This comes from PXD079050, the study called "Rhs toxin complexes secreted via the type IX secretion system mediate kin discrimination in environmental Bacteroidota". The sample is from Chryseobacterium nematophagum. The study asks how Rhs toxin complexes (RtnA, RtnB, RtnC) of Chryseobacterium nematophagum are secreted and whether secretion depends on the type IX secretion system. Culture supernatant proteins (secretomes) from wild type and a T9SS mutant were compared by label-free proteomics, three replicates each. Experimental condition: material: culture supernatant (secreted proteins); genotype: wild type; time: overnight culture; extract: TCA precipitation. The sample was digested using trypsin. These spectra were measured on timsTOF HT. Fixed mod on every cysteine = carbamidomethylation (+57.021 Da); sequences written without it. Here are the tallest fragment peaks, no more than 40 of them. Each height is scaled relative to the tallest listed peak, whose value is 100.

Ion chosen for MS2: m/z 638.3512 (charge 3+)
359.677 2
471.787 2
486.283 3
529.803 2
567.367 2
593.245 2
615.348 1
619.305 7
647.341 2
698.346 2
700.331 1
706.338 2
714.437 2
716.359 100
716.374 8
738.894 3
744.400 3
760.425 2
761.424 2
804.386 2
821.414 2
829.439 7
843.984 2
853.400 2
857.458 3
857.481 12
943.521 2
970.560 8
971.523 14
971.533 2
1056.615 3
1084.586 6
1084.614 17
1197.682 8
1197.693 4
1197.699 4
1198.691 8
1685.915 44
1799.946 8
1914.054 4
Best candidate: INPIKFQ[Deamidated]EILPTDIDR
ID confidence: tentative, 50%
Also possible: IN[Deamidated]PIKFQEILPTDIDR - doubtful, 35%
Taxon: Chryseobacterium nematophagum
Precursor neutral mass: 1912.032 Da
Ion assignments under the best match: y(6) at 716.359 | y(14) at 1685.915 | b(9) at 1084.614 | b(8) at 971.523 | y(15) at 1799.946 | y(7) at 829.439 | y(5) at 619.305 | b(10) at 1197.693 | a(9) at 1056.615 | y(6)-H2O at 698.346 | a(8) at 943.521 | internal PIKFQ[Deamidated] at 615.348